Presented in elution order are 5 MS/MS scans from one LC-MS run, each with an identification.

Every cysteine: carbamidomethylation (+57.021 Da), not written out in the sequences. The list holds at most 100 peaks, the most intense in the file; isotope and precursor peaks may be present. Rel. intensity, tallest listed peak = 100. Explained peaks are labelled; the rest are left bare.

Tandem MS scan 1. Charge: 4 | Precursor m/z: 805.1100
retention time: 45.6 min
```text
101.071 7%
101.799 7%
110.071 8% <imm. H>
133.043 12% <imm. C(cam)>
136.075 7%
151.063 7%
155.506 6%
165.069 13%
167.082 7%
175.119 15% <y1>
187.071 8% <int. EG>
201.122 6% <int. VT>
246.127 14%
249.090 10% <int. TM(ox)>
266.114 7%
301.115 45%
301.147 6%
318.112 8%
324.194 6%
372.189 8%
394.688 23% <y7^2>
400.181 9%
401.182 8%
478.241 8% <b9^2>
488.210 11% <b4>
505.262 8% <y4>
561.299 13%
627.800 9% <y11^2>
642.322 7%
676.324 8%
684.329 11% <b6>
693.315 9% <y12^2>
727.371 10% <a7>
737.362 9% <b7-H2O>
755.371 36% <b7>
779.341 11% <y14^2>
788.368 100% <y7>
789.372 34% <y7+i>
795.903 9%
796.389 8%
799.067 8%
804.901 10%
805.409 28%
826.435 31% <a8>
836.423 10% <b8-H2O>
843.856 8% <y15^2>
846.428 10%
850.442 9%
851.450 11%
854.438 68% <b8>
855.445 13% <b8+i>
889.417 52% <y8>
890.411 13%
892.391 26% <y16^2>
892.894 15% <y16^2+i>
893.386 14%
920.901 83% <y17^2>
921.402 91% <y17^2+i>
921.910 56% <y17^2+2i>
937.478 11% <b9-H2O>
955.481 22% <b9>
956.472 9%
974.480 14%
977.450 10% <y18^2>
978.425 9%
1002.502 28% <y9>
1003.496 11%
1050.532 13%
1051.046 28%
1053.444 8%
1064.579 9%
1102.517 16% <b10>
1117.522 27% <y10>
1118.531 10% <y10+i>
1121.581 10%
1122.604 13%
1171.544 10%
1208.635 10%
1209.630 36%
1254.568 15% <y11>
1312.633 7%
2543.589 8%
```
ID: ESDRPVAVTM(ox)CIGPEGDMHDITPGECAVR with an M+2 precursor (0.99)

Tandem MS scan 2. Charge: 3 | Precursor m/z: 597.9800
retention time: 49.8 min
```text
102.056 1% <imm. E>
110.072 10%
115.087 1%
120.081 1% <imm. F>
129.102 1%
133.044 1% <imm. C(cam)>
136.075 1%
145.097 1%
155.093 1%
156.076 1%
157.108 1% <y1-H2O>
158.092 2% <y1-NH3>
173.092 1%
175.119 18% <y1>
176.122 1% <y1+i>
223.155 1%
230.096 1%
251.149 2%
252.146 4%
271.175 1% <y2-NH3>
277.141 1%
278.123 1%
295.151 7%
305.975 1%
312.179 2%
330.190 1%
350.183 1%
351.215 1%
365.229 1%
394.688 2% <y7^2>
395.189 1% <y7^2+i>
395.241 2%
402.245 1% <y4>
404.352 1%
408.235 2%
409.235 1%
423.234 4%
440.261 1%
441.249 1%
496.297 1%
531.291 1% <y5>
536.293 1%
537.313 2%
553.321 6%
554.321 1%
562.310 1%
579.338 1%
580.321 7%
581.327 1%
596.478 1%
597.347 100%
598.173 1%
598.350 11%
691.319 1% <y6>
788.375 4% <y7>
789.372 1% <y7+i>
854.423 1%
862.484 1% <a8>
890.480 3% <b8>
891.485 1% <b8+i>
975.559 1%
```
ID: LRELSFSGIPCEGGLR with an M+1 precursor (0.90)

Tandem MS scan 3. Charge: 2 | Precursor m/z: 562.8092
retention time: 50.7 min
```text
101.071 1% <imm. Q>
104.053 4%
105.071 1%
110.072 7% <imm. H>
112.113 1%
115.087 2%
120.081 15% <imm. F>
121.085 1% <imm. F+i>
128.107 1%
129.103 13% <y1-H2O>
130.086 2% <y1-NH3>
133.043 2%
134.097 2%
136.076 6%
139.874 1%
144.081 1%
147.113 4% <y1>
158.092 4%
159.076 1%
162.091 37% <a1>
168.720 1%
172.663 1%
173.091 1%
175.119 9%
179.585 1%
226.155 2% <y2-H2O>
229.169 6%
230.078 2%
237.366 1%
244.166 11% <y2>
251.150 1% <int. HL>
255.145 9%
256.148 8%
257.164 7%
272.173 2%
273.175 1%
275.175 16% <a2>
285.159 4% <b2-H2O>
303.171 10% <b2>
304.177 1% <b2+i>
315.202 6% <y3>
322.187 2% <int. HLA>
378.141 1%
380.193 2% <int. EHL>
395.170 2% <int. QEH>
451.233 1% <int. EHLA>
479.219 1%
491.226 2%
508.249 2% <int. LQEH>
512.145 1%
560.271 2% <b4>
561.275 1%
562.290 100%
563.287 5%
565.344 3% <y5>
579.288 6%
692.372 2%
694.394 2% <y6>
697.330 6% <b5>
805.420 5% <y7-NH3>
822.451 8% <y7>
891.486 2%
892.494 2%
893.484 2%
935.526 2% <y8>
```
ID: (ac)-FLQEHLAPK (0.85); else anything else (0.15)

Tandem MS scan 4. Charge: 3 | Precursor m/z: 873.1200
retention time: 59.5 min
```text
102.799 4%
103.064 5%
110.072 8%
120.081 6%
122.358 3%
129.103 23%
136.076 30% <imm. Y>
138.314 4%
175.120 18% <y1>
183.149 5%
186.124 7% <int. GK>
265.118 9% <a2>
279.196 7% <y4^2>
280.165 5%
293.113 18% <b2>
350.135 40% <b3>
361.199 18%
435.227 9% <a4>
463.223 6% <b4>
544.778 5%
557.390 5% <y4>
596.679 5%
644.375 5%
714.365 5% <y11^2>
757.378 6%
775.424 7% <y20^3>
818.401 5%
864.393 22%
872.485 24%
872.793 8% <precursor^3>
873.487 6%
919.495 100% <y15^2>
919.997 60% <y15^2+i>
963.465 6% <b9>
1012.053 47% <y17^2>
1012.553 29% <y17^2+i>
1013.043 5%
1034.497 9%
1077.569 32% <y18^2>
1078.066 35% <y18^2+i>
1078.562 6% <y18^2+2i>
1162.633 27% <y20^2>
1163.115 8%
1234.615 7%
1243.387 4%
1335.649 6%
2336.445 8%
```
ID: YEGLMGKPSILTYQYAEDLIRR with an M+1 precursor (0.90)

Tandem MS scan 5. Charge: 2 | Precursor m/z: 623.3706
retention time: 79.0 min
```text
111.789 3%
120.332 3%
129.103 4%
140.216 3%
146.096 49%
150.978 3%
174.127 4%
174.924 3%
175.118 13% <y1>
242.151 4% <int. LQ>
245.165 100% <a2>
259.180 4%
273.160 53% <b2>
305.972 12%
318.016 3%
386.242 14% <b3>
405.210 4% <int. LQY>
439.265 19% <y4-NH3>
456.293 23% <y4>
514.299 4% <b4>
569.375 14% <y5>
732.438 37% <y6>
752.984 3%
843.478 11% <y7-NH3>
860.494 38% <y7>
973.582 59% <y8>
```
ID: (+26)-VFLQYLPAIR (0.85); else anything else (0.15)

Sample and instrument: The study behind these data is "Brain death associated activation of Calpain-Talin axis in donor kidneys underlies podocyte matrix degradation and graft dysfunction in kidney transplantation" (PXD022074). The origin of the sample is Homo sapiens. Sample conditions: run type: fraction series; material: kidney cortex biopsy, pooled; fraction: gel slice 15. Proteins were subjected to digestion with trypsin. Instrument used: Q Exactive HF.